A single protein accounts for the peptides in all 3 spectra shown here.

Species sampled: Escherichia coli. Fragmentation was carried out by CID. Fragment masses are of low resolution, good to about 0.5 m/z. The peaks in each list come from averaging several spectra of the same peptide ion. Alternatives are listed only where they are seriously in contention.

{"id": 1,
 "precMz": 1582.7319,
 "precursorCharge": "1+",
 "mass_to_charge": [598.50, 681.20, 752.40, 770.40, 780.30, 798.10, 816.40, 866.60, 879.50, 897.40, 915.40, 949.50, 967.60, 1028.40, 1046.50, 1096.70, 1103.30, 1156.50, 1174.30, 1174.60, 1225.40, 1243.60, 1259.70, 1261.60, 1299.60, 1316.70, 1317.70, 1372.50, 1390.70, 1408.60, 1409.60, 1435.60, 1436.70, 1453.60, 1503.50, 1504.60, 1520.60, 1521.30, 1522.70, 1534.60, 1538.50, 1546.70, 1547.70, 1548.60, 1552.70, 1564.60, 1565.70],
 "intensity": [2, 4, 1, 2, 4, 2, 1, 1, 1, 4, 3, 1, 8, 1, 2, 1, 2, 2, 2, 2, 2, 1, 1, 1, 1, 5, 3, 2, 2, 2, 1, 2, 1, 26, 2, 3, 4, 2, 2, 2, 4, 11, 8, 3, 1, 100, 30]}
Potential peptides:
* EHGYETVVMGASFR, 99%
Fragment assignments:
b8-H2O: 897.40
b8: 915.40
b11-H2O: 1156.50
y12: 1316.70
y12 isotope: 1317.70
y13: 1453.60
parent-H2O: 1564.60

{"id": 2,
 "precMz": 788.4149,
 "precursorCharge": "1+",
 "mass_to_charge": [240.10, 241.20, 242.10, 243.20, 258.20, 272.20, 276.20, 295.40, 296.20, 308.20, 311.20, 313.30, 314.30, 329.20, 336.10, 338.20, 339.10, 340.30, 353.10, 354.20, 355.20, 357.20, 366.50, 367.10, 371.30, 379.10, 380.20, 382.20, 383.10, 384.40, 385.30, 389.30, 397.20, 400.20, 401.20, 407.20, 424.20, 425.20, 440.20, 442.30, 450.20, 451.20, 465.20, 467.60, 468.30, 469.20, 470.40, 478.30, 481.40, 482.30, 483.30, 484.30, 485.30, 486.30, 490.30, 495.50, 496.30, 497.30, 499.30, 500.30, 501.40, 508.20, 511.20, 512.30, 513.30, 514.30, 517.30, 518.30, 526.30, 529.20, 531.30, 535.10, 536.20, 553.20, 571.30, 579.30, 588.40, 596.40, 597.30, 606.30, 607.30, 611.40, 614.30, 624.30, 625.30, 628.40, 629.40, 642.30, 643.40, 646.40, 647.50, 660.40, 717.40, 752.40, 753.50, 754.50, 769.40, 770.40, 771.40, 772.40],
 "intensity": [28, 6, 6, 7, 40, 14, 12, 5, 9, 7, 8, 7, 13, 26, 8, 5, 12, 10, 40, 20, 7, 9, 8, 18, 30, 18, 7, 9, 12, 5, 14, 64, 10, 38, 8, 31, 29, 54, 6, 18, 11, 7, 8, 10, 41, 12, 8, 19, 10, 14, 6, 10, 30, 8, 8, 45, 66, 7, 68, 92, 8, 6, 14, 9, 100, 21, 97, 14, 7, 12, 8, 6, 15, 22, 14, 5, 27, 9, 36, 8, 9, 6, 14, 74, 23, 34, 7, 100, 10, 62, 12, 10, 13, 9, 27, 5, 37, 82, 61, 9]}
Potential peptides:
* AAEQLEK, 99%
Fragment assignments:
b3: 272.20
y2: 276.20
y3-H2O: 371.30
b4-H2O: 382.20
y3: 389.30
b4: 400.20
b4 isotope: 401.20
a5: 485.30
y4-H2O: 499.30
y4-NH3: 500.30
y4-NH3 isotope: 501.40
b5: 513.30
b5 isotope: 514.30
y4: 517.30
y4 isotope: 518.30
a6: 614.30
b6-H2O: 624.30
b6-H2O isotope: 625.30
y5-H2O: 628.40
y5-H2O isotope: 629.40
b6: 642.30
b6 isotope: 643.40
y5: 646.40
y5 isotope: 647.50
y6: 717.40
parent-H2O: 770.40

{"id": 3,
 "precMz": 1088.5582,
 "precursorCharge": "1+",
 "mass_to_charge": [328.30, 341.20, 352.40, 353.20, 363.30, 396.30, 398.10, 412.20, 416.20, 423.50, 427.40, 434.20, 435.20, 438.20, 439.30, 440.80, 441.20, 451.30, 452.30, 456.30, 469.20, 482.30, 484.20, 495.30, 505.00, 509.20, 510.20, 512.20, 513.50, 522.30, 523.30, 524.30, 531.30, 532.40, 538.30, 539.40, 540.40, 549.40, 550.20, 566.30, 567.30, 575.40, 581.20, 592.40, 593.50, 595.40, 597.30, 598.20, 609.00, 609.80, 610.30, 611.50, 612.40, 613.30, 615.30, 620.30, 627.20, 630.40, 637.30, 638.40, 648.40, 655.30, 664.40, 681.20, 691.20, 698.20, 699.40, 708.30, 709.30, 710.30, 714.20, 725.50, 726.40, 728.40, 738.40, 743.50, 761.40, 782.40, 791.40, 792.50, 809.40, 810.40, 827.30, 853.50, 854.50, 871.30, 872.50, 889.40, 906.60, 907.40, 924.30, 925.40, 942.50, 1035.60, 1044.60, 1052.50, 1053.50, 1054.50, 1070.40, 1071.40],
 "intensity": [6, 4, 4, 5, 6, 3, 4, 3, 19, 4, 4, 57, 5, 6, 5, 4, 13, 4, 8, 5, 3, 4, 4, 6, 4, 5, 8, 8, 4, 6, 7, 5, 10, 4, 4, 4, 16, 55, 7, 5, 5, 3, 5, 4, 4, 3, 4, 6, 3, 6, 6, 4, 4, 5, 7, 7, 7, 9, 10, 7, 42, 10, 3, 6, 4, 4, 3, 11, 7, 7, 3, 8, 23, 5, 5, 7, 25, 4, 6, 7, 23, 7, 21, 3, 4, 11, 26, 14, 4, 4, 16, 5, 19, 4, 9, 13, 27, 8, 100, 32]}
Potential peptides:
* AQQIVDATDK, 99%
Fragment assignments:
y4-H2O: 416.20
y4: 434.20
y4 isotope: 435.20
b4: 441.20
y5-H2O: 531.30
y5-H2O isotope: 532.40
b5: 540.40
y5: 549.40
y6-H2O: 630.40
b6-H2O: 637.30
y6: 648.40
b6: 655.30
b7-H2O: 708.30
b7: 726.40
y7: 761.40
b8-H2O: 809.40
b8-H2O isotope: 810.40
b8: 827.30
y8-H2O: 871.30
y8: 889.40
b9-H2O: 924.30
b9-H2O isotope: 925.40
b9: 942.50
parent-H2O: 1070.40

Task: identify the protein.
Transaldolase B (talB, P0A870).

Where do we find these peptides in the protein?
AQQIVDATDK (67-76), AAEQLEK (142-148), EHGYETVVMGASFR (215-228).

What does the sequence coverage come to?
31/317 residues (10%).